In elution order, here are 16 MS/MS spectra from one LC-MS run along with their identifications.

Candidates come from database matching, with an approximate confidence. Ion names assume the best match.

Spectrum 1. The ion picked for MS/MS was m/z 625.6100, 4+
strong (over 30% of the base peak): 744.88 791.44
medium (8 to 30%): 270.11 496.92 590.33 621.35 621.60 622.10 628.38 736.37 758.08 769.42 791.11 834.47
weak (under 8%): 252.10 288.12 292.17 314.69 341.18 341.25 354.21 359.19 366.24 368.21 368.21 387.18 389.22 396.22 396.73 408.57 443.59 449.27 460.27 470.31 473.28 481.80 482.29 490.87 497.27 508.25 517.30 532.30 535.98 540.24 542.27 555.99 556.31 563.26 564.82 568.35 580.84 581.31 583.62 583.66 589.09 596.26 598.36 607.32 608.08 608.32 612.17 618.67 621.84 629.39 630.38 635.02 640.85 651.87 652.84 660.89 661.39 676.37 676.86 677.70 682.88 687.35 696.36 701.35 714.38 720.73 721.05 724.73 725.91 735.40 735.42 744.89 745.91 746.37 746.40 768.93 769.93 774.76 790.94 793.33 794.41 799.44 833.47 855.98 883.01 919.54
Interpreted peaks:
- 314.69: y5++
- 341.25: b3
- 368.21: b6++
- 389.22: PYK internal
- 396.22: y6++
- 460.27: y7++
- 473.28: b13+++
- 481.80: b8++
- 508.25: LQEH internal
- 555.99: y14+++
- 590.33: y9++
- 598.36: b5
- 621.35: precursor-NH3++++
- 621.60: precursor-NH3++++ iso1
- 628.38: y5
- 651.87: b12-H2O++
- 660.89: b12++
- 661.39: b12++ iso1
- 676.37: y11++
- 677.70: y17+++
- 725.91: y12++
- 735.42: b6
- 758.08: y19+++
- 769.42: y13++
- 790.94: b14++
- 791.11: y20+++
- 791.44: y6
- 833.47: y14++
- 834.47: b7
- 883.01: y15++
- 919.54: y7
Leading candidate: KVLQEHVKSVTAPYKYPRKVE (high, 99%)
Modifications: none; Formula: C115H187N31O31; Cleavages seen: 15 of 20; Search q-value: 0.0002; Taxon: Mus musculus

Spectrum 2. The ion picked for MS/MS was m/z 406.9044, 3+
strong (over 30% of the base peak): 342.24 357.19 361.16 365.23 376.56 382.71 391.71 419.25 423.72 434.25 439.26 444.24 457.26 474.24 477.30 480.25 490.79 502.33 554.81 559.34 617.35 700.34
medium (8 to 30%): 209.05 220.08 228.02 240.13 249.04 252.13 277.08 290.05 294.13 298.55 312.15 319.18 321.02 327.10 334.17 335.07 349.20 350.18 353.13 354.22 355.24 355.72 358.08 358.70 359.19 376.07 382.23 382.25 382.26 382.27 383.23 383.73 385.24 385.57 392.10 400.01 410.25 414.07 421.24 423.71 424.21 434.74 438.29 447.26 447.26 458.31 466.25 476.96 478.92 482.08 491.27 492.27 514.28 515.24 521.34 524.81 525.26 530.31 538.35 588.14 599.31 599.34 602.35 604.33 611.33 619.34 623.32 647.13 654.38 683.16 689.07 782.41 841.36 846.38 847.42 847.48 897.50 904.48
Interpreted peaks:
- 350.18: b6-H2O++
- 359.19: b6++
- 361.16: b3
- 385.57: precursor-CH4SO+++
- 410.25: b4-CH4SO
- 423.71: b7++
- 424.21: b7++ iso1
- 474.24: b4
- 480.25: b8++
- 538.35: b5-CH4SO
- 599.34: y5-H2O
- 602.35: b5
- 617.35: y5
- 700.34: b6-NH3
Leading candidate: M[Oxidation]RGLKDELLK (fairly high, 85%)
Modifications: oxidation on M1; Formula: C52H95N15O16S; Cleavages seen: 6 of 9; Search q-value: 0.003; Taxon: Mus musculus

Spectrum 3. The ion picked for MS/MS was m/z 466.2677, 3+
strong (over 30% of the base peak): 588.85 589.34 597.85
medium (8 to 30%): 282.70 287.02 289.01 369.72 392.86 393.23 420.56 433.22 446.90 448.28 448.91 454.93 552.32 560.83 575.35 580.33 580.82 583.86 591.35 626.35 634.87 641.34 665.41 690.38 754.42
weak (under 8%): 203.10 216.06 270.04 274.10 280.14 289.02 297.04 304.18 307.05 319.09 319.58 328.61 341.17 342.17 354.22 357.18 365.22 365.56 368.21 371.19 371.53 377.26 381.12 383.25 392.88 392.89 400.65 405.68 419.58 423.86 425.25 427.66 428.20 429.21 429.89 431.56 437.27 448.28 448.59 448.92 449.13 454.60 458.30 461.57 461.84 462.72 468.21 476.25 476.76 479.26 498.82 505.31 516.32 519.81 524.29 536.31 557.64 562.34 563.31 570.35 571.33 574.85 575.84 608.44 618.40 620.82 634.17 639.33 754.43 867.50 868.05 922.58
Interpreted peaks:
- 203.10: y2
- 365.56: y10+++
- 369.72: b7-H2O++
- 425.25: y8-H2O++
- 448.28: b8-NH3++
- 468.21: y5-NH3
- 505.31: b9++
- 560.83: b10-NH3++
- 588.85: b11-H2O++
- 589.34: b11-NH3++
- 591.35: y11++
- 597.85: b11++
- 626.35: b6-NH3
- 634.87: y12++
- 641.34: y6
- 754.42: y7
- 867.50: y8
Leading candidate: QSSVKLLRPQGPS (high, 99%)
Modifications: none; Formula: C60H105N19O19; Cleavages seen: 8 of 12; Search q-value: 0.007; Taxon: Mus musculus

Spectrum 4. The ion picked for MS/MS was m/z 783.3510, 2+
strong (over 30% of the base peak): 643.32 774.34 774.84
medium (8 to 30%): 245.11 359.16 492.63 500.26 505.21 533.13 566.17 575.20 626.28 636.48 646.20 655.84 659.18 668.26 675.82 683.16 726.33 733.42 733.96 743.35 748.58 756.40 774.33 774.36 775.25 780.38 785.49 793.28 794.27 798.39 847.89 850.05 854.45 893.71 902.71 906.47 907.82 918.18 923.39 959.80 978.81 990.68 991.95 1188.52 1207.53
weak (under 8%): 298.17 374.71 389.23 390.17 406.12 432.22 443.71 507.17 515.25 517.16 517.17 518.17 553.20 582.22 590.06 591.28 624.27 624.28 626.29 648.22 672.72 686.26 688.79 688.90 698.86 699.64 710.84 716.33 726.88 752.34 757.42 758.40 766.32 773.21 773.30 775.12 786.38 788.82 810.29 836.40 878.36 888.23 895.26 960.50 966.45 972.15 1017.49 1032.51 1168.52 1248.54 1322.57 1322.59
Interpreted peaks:
- 245.11: y2
- 359.16: y4
- 406.12: EEM[Oxidation] internal
- 515.25: y5
- 517.16: b4-NH3
- 553.20: EM[Oxidation]EF internal
- 624.27: b10-NH3++
- 626.29: y6-NH3
- 643.32: y6
- 646.20: b5-NH3
- 756.40: y7
- 774.34: precursor-H2O++
- 774.84: precursor-NH3++
- 793.28: b6-NH3
- 810.29: b6
- 923.39: b7
- 1032.51: y9
- 1207.53: b9
Leading candidate: QEEM[Oxidation]EFIQRGGPE (high, 99%)
Modifications: oxidation on M4; Formula: C65H100N18O25S; Cleavages seen: 6 of 12; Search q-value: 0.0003

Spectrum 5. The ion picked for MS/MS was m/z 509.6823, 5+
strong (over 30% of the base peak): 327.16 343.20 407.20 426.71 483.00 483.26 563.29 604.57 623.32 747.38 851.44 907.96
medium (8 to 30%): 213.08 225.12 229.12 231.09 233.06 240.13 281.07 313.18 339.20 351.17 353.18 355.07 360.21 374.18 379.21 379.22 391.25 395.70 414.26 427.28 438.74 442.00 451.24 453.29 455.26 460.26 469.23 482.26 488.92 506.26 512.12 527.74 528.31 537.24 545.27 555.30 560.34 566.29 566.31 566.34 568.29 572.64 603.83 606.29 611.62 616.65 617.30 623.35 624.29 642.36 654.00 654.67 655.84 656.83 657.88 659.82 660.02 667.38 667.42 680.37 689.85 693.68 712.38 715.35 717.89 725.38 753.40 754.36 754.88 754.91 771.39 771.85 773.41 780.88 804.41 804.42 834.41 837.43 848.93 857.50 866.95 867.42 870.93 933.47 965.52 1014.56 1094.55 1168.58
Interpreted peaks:
- 225.12: b2-NH3
- 229.12: y2-NH3
- 343.20: y3
- 453.29: b4-H2O
- 483.26: y9++
- 528.31: y5
- 642.36: y6
- 753.40: y7-H2O
- 754.88: y13++
- 771.39: y7
- 804.42: y14++
- 851.44: y8-NH3
- 965.52: y9
Leading candidate: IQKTPQIQVYSRHPPENGKPNI (fairly high, 90%)
Modifications: none; Formula: C113H182N34O33; Cleavages seen: 7 of 21; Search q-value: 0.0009; Taxon: Mus musculus

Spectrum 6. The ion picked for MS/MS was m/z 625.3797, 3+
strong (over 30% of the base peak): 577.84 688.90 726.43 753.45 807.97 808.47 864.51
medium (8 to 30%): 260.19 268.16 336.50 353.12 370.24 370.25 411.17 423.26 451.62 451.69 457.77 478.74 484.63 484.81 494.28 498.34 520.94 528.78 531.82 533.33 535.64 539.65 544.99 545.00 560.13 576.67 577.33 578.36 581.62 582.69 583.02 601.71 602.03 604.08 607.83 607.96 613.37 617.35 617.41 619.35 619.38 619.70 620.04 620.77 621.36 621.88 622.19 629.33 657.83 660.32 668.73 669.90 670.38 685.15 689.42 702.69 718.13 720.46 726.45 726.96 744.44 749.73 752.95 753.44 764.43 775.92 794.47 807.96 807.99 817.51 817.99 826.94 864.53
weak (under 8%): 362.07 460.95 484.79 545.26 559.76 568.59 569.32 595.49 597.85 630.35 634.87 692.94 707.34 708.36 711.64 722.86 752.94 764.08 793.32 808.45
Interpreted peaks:
- 260.19: y2
- 370.25: b4
- 423.26: y3
- 484.81: b9++
- 498.34: b5
- 531.82: y9++
- 545.00: y14+++
- 569.32: b11-NH3++
- 577.84: b11++
- 582.69: y15+++
- 583.02: y15+++ iso1
- 619.38: precursor-H2O+++
- 619.70: precursor-NH3+++
- 620.04: precursor-NH3+++ iso1
- 688.90: y12++
- 720.46: y6
- 726.43: b14++
- 744.44: y13-NH3++
- 752.95: y13++
- 794.47: b8-H2O
- 807.97: b15++
- 807.99: y14-H2O++
- 808.47: y14-NH3++
- 864.51: b16++
- 864.53: y15-H2O++
Leading candidate: AGIKKKGERADLIAYLK (high, 99%)
Modifications: none; Formula: C85H148N24O23; Cleavages seen: 10 of 16; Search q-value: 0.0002; Taxon: Mus musculus

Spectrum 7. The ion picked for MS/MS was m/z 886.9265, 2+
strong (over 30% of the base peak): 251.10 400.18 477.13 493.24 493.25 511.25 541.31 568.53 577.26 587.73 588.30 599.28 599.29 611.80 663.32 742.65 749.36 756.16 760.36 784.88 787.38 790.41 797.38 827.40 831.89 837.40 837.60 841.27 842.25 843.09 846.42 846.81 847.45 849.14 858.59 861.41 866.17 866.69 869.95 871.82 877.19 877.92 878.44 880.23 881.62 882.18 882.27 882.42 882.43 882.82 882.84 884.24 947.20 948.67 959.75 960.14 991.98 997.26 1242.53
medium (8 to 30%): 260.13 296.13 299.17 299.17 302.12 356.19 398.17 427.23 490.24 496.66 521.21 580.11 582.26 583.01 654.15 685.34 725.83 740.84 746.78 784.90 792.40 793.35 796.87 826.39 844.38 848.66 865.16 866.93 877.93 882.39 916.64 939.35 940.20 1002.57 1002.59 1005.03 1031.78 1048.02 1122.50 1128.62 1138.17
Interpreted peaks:
- 260.13: y3-H2O
- 299.17: b3
- 356.19: b4
- 427.23: b5
- 521.21: y5
- 582.26: b7-NH3
- 599.28: b7
- 749.36: b9-H2O
- 787.38: y16++
- 790.41: y7
- 827.40: b17++
- 877.92: precursor-H2O++
Leading candidate: QAVGAGDPASELRDQAST (fairly high, 90%)
Modifications: none; Formula: C71H117N23O30; Cleavages seen: 8 of 17; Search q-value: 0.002; Taxon: Mus musculus

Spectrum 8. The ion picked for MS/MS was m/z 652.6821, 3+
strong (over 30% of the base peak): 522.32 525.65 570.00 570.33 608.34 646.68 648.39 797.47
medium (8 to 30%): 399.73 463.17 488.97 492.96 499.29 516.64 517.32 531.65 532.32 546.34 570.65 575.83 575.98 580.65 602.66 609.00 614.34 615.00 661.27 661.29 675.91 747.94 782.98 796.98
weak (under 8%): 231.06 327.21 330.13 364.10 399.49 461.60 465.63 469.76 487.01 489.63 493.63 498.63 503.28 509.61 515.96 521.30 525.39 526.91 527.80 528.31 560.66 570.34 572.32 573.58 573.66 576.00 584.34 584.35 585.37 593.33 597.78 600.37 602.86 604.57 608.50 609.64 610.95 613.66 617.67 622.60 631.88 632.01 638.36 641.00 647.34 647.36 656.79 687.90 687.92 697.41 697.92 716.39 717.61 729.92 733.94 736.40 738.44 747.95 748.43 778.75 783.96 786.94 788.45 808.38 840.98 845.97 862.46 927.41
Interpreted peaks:
- 231.06: y2-H2O
- 364.10: y3
- 463.17: y4
- 527.80: b9++
- 528.31: b9++ iso1
- 575.83: b10-NH3++
- 584.34: b10++
- 646.68: precursor-H2O+++
- 648.39: b11++
- 661.27: y6
- 687.92: b12-H2O++
- 736.40: y13++
- 738.44: b13-H2O++
- 796.98: b14++
- 845.97: b15-NH3++
Leading candidate: WGQIRRGVTIKPTVDDD (fairly high, 90%)
Modifications: none; Formula: C85H138N26O27; Cleavages seen: 6 of 16; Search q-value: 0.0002; Taxon: Mus musculus

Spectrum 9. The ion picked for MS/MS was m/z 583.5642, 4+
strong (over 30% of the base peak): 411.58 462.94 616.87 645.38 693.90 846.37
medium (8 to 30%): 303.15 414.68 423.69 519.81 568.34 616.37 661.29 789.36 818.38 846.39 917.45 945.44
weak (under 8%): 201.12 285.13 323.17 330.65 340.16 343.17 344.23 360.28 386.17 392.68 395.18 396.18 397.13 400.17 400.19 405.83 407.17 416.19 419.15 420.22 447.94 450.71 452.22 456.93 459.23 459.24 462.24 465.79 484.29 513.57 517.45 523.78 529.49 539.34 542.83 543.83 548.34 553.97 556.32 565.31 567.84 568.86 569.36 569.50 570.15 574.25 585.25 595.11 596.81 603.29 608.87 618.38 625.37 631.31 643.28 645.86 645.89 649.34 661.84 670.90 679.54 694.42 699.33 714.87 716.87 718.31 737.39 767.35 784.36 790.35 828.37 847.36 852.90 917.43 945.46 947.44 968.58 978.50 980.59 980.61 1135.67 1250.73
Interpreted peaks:
- 303.15: y2
- 323.17: GPPA internal
- 343.17: b3
- 386.17: b8-H2O++
- 395.18: b8++
- 411.58: y11+++
- 414.68: b9-H2O++
- 420.22: PGPPA internal
- 423.69: b9++
- 462.94: y13+++
- 484.29: y8++
- 519.81: y9++
- 568.34: y10++
- 574.25: b6
- 616.87: y11++
- 643.28: b7-H2O
- 645.38: y12++
- 661.29: b7
- 693.90: y13++
- 789.36: b8
- 818.38: a9
- 828.37: b9-H2O
- 846.37: b9
- 917.45: a10
- 945.44: b10
- 1135.67: y10
Leading candidate: GERSSGSQGVPGPPAPARKLVFH (high, 99%)
Modifications: none; Formula: C102H163N33O30; Cleavages seen: 12 of 22; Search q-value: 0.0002; Taxon: Mus musculus

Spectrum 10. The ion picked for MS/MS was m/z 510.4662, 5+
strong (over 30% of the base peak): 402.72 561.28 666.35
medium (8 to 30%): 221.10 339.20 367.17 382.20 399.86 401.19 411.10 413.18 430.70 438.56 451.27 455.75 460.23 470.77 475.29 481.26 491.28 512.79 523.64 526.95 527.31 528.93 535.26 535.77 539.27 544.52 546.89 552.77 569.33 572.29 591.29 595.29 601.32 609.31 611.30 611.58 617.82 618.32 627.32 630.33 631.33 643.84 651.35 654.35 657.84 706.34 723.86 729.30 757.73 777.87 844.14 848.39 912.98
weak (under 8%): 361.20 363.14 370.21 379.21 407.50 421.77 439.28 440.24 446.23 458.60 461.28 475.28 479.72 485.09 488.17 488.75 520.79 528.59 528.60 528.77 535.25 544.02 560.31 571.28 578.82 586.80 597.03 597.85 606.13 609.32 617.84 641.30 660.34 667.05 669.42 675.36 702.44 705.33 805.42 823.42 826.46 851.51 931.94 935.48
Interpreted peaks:
- 367.17: HQT internal
- 379.21: LHQ internal
- 402.72: y7++
- 460.23: y8++
- 528.59: y14+++
- 535.25: y5
- 552.77: y10-NH3++
- 561.28: y10++
- 571.28: y15+++
- 609.31: b10++
- 617.82: y11++
- 657.84: b11++
- 666.35: y12++
- 723.86: y13++
- 912.98: y16++
Leading candidate: LMLHQTIQHDPLTTDLRSSADR (fairly high, 90%)
Modifications: none; Formula: C107H178N34O36S; Cleavages seen: 10 of 21; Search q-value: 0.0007; Taxon: Mus musculus

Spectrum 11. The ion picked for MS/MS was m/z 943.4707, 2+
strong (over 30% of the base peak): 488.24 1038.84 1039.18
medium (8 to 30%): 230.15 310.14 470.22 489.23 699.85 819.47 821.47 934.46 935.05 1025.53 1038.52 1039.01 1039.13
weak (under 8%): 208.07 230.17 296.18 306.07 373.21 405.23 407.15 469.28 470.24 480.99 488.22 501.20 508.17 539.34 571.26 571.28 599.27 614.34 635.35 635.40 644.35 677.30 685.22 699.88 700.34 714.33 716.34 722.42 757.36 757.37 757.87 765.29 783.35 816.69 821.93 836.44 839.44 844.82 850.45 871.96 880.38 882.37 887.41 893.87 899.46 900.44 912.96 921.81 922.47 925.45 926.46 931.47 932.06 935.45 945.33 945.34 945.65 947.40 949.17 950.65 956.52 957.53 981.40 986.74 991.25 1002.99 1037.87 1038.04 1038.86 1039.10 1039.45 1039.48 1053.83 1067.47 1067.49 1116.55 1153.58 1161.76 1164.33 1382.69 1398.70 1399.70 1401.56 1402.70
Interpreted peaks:
- 373.21: b3
- 470.22: b4-H2O
- 488.24: b4
- 699.85: y12++
- 714.33: b6
- 722.42: y6
- 757.37: y13++
- 757.87: y13++ iso1
- 783.35: b7-H2O
- 819.47: y7
- 871.96: y15++
- 934.46: precursor-H2O++
- 956.52: y8
- 1067.47: b9
- 1398.70: y12
Leading candidate: [Acetyl]-TTKDPESEHPSVTLFR (fairly high, 90%)
Modifications: acetylation on the N-terminus; Formula: C82H128N22O29; Cleavages seen: 7 of 15; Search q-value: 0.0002; Taxon: Mus musculus

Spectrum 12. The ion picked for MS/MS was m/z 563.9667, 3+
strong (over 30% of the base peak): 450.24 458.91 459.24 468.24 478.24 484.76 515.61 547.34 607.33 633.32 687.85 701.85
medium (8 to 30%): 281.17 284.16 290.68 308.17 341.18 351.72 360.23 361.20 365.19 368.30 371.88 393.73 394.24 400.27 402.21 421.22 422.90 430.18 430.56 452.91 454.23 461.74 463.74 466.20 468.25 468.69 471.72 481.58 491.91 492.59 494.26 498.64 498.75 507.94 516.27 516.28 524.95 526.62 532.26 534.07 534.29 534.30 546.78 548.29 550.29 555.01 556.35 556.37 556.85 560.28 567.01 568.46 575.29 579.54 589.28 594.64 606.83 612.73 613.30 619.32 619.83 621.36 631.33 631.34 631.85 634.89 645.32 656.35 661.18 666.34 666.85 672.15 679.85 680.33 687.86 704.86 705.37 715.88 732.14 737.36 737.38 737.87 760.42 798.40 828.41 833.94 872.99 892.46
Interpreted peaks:
- 284.16: b3
- 341.18: b4
- 450.24: a5
- 478.24: b5
- 575.29: b6
- 606.83: y12++
- 607.33: y12++ iso1
- 633.32: b13++
- 666.85: y13-NH3++
- 701.85: b14++
- 737.38: b15++
- 760.42: y15++
Leading candidate: [Acetyl]-AGLGHPSAFGRATHAVV (high, 99%)
Modifications: acetylation on the N-terminus; Formula: C75H116N24O21; Cleavages seen: 8 of 16; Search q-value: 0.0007; Taxon: Mus musculus

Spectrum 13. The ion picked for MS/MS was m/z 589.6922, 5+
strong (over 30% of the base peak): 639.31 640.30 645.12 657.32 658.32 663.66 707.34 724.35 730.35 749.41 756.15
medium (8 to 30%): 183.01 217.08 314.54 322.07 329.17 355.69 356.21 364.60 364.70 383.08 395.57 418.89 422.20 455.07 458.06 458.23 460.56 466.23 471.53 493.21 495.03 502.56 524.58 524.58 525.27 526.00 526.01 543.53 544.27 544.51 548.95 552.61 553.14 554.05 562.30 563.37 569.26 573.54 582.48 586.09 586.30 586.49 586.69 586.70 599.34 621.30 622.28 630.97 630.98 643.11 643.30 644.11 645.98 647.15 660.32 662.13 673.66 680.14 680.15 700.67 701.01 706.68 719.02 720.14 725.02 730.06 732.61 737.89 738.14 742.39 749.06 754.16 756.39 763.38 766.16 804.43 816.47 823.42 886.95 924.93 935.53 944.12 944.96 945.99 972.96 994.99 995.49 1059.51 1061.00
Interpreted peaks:
- 329.17: b6++
- 458.23: AKEE internal
- 525.27: y8-NH3++
- 548.95: y12+++
- 563.37: y4
- 569.26: b5-NH3
- 586.09: precursor-H2O^5
- 586.30: precursor-NH3^5
- 639.31: b6-H2O
- 640.30: b6-NH3
- 657.32: b6
- 663.66: y15+++
- 706.68: y16+++
- 730.35: y17+++
- 756.39: b7
- 763.38: y18+++
- 886.95: y13++
- 935.53: y7
- 994.99: y15++
- 995.49: y15++ iso1
- 1059.51: y16++
Leading candidate: QAKEEAVAETDQYRMQMEKDFRLK (fairly high, 90%)
Modifications: none; Formula: C125H202N36O42S2; Cleavages seen: 8 of 23; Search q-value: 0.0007; Taxon: Mus musculus

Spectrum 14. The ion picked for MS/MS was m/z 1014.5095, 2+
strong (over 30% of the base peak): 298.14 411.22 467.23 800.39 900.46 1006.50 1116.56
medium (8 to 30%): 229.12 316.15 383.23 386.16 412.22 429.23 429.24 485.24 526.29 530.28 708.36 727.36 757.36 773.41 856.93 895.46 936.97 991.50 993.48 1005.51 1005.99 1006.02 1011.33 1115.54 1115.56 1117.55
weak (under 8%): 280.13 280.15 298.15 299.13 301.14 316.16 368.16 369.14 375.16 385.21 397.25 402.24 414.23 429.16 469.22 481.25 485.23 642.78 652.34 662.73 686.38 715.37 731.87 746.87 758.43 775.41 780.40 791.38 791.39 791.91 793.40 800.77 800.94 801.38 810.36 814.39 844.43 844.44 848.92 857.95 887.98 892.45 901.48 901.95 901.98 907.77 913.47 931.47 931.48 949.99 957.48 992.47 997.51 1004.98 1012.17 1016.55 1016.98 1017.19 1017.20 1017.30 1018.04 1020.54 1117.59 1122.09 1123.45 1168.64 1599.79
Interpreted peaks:
- 229.12: b2
- 298.14: b3-H2O
- 316.15: b3
- 385.21: SIPS internal
- 397.25: VSIP internal
- 411.22: b4-H2O
- 412.22: IPSN internal
- 429.24: b4
- 485.24: PSNSV internal
- 526.29: b5
- 530.28: y4
- 686.38: y5
- 708.36: y13++
- 727.36: b7
- 773.41: y6
- 791.39: y15-H2O++
- 800.39: y15++
- 814.39: b8
- 844.44: y7
- 856.93: y16++
- 895.46: b9-H2O
- 900.46: y17++
- 913.47: b9
- 931.47: y8
- 936.97: b18++
- 949.99: y18++
- 993.48: b10-NH3
- 1005.51: precursor-H2O++
- 1005.99: precursor-NH3++
- 1006.02: precursor-H2O++ iso1
- 1115.56: y10
- 1599.79: y15
Leading candidate: [Acetyl]-SVSIPSNSVPSSASRFQVH (high, 99%)
Modifications: acetylation on the N-terminus; Formula: C87H138N26O30; Cleavages seen: 15 of 18; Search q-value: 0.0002; Taxon: Mus musculus

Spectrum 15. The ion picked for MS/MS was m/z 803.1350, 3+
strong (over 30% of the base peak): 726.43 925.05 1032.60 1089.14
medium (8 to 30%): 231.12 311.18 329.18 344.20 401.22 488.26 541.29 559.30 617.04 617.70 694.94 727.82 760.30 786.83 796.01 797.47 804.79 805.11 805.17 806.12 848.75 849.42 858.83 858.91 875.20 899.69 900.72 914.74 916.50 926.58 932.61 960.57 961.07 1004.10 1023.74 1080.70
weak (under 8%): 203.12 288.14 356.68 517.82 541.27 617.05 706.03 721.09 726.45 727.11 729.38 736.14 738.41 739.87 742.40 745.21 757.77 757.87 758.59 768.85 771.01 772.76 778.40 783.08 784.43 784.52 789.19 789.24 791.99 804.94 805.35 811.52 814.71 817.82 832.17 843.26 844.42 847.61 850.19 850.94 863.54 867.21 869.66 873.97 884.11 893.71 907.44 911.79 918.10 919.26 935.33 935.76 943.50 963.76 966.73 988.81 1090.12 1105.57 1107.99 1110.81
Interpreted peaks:
- 203.12: a2
- 231.12: b2
- 329.18: LGSA internal
- 344.20: b3
- 401.22: b4
- 488.26: b5
- 541.29: b6-H2O
- 559.30: b6
- 694.94: y13++
- 726.43: y21+++
- 797.47: precursor-NH3+++
- 925.05: y17++
- 960.57: y18++
- 961.07: y18++ iso1
- 1004.10: y19++
- 1032.60: y20++
- 1089.14: y21++
Leading candidate: MVLGSAPYTVPLPKKPVQSGPLK (fairly high, 90%)
Modifications: none; Formula: C112H187N27O29S; Cleavages seen: 6 of 22; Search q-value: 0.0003; Taxon: Mus musculus

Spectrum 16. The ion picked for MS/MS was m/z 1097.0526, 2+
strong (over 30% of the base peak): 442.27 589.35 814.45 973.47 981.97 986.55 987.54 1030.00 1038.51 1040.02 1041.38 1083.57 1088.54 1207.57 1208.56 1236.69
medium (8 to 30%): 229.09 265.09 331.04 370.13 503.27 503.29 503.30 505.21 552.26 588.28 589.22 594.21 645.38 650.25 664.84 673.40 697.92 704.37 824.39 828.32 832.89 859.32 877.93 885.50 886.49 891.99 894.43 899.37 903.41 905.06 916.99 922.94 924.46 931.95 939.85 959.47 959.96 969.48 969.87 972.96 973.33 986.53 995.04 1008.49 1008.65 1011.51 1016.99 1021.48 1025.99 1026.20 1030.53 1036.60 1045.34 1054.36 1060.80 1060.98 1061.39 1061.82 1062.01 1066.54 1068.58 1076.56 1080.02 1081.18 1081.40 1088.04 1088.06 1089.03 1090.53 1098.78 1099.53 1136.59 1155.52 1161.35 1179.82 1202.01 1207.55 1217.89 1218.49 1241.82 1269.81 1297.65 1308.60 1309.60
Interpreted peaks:
- 442.27: b4
- 503.29: y5
- 589.35: b5
- 704.37: y7
- 814.45: b7
- 885.50: b8
- 894.43: b16-NH3++
- 922.94: b17-NH3++
- 972.96: b18-H2O++
- 973.47: b18-NH3++
- 981.97: b18++
- 986.55: b9
- 1030.00: b19-NH3++
- 1038.51: b19++
- 1088.04: precursor-H2O++
- 1088.54: precursor-NH3++
- 1207.57: y11
- 1208.56: y11 iso1
- 1308.60: y12
- 1309.60: y12 iso1
Leading candidate: ATLRFPQATPQYDSNNGTLV (fairly high, 90%)
Modifications: none; Formula: C96H149N27O32; Cleavages seen: 9 of 19; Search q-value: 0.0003; Taxon: Mus musculus

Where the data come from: The sample was taken from Mus musculus. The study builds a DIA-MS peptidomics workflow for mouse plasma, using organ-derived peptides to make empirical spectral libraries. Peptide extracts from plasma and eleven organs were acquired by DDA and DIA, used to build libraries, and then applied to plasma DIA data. Measurement was carried out with no protease digestion. MS used: timsTOF HT.